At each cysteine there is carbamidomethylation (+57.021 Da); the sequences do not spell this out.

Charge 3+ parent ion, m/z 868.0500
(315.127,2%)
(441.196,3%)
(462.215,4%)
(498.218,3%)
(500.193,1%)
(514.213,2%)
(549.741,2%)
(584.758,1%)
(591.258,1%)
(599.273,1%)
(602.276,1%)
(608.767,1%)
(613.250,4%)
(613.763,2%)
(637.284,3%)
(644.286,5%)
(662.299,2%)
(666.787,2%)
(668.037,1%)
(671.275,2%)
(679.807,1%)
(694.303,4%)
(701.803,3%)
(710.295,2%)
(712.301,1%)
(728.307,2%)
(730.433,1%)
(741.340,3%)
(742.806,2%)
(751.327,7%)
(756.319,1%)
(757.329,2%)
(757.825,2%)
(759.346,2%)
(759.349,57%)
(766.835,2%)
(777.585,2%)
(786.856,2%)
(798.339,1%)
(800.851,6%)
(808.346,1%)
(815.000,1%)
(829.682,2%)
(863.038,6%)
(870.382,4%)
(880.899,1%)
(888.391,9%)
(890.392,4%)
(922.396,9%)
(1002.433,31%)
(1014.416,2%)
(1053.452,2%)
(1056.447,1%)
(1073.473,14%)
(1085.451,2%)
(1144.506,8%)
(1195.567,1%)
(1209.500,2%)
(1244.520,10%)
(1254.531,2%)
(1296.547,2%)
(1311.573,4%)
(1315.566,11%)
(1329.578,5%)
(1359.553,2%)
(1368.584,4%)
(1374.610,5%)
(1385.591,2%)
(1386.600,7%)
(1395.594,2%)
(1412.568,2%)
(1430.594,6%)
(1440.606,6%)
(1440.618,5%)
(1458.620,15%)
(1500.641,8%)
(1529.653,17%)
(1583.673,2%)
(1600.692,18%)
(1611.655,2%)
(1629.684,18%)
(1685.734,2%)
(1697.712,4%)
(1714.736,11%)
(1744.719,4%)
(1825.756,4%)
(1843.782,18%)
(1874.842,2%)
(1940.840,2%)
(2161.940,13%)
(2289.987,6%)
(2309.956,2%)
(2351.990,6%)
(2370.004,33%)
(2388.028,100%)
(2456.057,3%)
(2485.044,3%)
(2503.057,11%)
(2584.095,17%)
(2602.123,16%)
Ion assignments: 462.215: y4 | 591.258: y5 +E | 662.299: y6 +A | 759.349: y7 +P | 888.391: y8 +E | 1002.433: y9 +N | 1073.473: y10 +A | 1144.506: y11 +A | 637.284: y12^2 +E | 1374.610: y13 +T | 880.899: y16^2 +KEE | 1874.842: y17 +N | 2161.940: y20 +GTE | 2388.028: y22 +PE | 2503.057: y23 +D | 441.196: b4 | 498.218: b5 +G | 599.273: b6 +T | 728.307: b7 +E | 1329.578: b12 | 1458.620: b13 +E | 1529.653: b14 +A | 1600.692: b15 +A | 800.851: b15^2 | 1714.736: b16 +N | 1843.782: b17 +E | 922.396: b17^2 | 1940.840: b18 +P | 644.286: y6-H2O | 741.340: y7-H2O | 870.382: y8-H2O | 1056.447: y10-NH3 | 2370.004: y22-H2O | 2485.044: y23-H2O | 710.295: b7-H2O | 1311.573: b12-H2O | 1440.618: b13-H2O | 756.319: b14-H2O^2 | 1583.673: b15-NH3 | 1697.712: b16-NH3 | 1825.756: b17-H2O | 2309.956: b22-NH3 | 2602.123: parent | 315.127: int(ANE) | 514.213: int(PEGTE) | 613.250: int(PAEGEE)
Top candidate: VDPEGTENKEETEAANEPAEGEEK 99%
Modifications: none
Calculated mass: 2601.1202 Da
Precursor error: +3.1 ppm
Bond coverage: 17 of 23
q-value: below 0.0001
Source protein: Neutral alpha-glucosidase AB (GANAB, A0A674D071)
Neutral mass: 2601.128 Da
Residues the ladder does not order: P3-E4, K9-E11, G21-K24

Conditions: Peptides were produced with trypsin as the protease. The mass spectrometer was timsTOF Pro.